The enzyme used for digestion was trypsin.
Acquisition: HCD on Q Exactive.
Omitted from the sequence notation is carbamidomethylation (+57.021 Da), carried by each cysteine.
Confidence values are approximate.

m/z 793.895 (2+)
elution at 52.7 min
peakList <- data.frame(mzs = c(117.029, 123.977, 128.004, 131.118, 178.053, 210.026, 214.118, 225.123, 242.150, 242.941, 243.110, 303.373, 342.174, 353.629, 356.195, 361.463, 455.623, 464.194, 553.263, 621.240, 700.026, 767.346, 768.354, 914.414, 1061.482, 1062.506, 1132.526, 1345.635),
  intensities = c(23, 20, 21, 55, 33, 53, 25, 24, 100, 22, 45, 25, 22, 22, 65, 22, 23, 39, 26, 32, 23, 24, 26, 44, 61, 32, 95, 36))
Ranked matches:
1. LQNVAFFTNEEFK (99%)
Modifications: none; Theoretical neutral mass: 1585.7777 Da; Intensity explained: 48%; Residues whose order the peaks leave open: L1-Q2, T8-K13
Explained peaks: 214.118 (internal NV), 225.123 (b2-NH3), 242.150 (b2), 342.174 (internal QNV), 356.195 (b3), 767.346 (y6), 914.414 (y7), 1061.482 (y8), 1132.526 (y9), 1345.635 (y11)